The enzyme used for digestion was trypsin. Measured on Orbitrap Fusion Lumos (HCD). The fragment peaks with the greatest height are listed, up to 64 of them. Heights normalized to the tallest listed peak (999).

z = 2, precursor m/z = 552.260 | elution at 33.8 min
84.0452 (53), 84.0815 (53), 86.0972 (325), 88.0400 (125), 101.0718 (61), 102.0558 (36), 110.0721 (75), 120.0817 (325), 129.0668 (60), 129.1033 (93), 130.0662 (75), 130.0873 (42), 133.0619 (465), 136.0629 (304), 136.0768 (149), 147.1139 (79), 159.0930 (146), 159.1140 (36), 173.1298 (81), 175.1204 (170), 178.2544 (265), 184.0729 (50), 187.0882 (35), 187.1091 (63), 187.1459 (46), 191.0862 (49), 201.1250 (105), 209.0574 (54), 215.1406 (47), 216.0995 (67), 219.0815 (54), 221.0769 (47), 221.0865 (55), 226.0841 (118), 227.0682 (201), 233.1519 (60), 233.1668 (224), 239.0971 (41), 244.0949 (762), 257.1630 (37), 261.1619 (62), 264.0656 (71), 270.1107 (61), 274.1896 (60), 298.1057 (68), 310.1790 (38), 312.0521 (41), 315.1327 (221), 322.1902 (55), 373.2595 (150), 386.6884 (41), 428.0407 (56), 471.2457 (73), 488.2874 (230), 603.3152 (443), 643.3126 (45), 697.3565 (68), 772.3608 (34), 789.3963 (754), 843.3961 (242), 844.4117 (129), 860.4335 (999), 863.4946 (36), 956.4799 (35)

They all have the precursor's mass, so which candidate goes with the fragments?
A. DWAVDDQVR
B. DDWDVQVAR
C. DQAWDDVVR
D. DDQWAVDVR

Candidate C: DQAWDDVVR.

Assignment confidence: very strong
Matched peaks:
y1: 175.1204
y2: 274.1896
y3: 373.2595
y4: 488.2874
y5: 603.3152
y6: 789.3963
y7: 860.4335
b2: 244.0949
b3: 315.1327
y2-NH3: 257.1630
y6-NH3²⁺: 386.6884
b2-H2O: 226.0841
b2-NH3: 227.0682
b3-NH3: 298.1057
a1: 88.0400
a2: 216.0995
Q-NH3 immonium: 84.0452
Q immonium: 101.0718
W immonium: 159.0930